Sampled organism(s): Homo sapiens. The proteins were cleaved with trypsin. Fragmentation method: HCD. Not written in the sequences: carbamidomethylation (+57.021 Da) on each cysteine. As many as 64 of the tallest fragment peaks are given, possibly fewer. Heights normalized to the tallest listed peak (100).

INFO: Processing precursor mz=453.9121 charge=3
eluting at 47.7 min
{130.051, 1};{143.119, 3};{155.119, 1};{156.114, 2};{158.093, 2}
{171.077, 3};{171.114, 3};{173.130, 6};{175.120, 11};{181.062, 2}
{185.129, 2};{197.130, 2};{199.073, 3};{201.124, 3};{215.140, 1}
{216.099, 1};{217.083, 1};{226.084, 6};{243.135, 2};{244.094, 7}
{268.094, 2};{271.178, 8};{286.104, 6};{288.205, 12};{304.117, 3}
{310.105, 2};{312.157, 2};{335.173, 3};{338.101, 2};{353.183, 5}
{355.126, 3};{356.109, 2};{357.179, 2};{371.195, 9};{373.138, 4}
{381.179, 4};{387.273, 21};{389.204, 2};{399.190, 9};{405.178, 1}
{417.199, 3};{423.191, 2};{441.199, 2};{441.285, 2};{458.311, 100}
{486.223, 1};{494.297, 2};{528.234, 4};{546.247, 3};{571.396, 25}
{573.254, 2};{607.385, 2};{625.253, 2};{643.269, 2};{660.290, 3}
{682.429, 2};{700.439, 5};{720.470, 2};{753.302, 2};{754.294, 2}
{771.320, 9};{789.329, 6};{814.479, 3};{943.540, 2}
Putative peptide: ESSIENEIAVLR
Confidence: 99%
Modified residues: none | Explained intensity: 82% | Bond coverage: 10 of 11 | Protein match: Calcium/calmodulin-dependent protein kinase type 1D (CAMK1D, Q8IU85) | Taxon: Homo sapiens | Neutral mass: 1358.714 Da | Residues the ladder does not order: E1-S2
Explained peaks:
- int(AV-CO), 143.12
- y1-NH3, 158.09
- int(AV), 171.11
- int(SI-CO), 173.13
- y1, 175.12
- int(IA), 185.13
- b2-H2O, 199.07
- int(SI), 201.12
- int(IE-CO), 215.14
- int(EN-CO), 216.10
- b2, 217.08
- int(EN-H2O), 226.08
- int(IE), 243.14
- int(EN), 244.09
- y2-NH3, 271.18
- b3-H2O, 286.10
- y2, 288.21
- b3, 304.12
- int(ENE-H2O), 355.13
- int(IEN), 357.18
- int(ENE), 373.14
- y3, 387.27
- a4, 389.20
- b4-H2O, 399.19
- b4, 417.20
- y4-NH3, 441.29
- y4, 458.31
- int(IENE), 486.22
- b5-H2O, 528.23
- b5, 546.25
- y5, 571.40
- b6, 660.29
- y6-H2O, 682.43
- y6, 700.44
- b7-H2O, 771.32
- b7, 789.33
- y7, 814.48